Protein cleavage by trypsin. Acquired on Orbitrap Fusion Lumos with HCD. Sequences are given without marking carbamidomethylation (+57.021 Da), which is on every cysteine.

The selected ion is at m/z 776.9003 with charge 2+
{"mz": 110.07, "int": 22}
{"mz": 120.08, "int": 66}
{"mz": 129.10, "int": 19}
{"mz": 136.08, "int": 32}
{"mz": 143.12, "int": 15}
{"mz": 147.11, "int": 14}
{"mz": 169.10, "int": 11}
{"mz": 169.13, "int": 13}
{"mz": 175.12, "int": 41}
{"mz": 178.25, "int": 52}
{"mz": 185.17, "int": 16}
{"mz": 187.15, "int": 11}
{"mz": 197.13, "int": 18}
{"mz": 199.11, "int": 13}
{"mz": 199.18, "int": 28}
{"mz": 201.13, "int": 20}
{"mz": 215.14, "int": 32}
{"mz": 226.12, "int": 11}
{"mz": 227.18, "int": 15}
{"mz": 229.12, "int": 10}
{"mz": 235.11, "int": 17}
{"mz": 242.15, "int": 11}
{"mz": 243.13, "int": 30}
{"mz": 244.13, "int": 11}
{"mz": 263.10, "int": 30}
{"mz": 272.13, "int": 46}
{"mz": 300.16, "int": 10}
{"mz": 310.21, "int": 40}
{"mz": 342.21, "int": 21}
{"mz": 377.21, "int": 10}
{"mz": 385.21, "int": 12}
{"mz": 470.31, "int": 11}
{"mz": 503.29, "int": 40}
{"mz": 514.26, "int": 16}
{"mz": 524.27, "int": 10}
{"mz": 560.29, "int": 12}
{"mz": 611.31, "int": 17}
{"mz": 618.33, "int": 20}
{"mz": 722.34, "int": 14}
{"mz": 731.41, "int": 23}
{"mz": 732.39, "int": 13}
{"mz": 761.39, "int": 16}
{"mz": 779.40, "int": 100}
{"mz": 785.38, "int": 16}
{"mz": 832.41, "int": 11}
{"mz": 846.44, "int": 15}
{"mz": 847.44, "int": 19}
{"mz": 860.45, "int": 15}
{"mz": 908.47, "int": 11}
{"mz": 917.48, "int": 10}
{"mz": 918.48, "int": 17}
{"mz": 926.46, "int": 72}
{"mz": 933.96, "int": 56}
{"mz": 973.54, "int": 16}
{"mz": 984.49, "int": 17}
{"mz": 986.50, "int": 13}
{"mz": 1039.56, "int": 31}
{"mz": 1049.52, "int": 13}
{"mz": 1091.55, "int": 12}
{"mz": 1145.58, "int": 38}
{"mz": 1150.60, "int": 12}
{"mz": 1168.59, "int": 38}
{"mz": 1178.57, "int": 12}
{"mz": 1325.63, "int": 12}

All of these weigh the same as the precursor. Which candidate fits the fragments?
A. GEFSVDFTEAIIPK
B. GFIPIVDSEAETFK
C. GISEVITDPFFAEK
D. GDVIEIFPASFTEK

D fits best. Number of matched b and y ions: 1 for A, 2 for B, 1 for C and 11 for D.

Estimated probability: 0.99
Interpreted peaks: 147.11 [y1] | 377.21 [y3] | 524.27 [y4] | 611.31 [y5] | 779.40 [y7] | 926.46 [y8] | 1039.56 [y9] | 1168.59 [y10] | 272.13 [b3] | 385.21 [b4] | 514.26 [b5] | 129.10 [y1-H2O] | 761.39 [y7-H2O] | 908.47 [y8-H2O] | 1150.60 [y10-H2O] | 244.13 [a3] | 342.21 [int. VIE] | 503.29 [int. IEIF] | 120.08 [F immonium]